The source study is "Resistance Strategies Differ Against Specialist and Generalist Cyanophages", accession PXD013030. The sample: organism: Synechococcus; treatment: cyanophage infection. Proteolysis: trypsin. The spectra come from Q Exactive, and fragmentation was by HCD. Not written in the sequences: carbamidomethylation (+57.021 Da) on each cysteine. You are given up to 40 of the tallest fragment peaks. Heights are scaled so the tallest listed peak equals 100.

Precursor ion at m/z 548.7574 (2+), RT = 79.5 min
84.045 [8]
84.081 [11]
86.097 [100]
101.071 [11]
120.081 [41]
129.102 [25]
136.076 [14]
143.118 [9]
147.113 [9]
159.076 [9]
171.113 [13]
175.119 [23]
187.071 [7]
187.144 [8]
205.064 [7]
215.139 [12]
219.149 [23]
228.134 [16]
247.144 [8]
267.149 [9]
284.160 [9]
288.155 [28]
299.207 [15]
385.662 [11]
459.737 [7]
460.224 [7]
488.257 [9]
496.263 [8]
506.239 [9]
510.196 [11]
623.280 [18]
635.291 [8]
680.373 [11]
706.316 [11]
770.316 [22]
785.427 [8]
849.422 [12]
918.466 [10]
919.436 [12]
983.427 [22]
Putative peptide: IGGVM[Oxidation]IM[Dioxidation]GDR (prob. 0.85)
PTMs: oxidation on M5 and dioxidation on M7
Chemical formula: C43H77N13O16S2
Monoisotopic mass: 1095.5053 Da
Share of listed intensity explained: 42%
Precursor neutral mass: 1095.500 Da
Explained peaks: 86.10 = immonium L/I, 143.12 = a2, 171.11 = b2, 175.12 = y1, 228.13 = b3, 385.66 = y6++, 510.20 = y4, 623.28 = y5, 706.32 = y6-CH4SO, 770.32 = y6, 983.43 = y9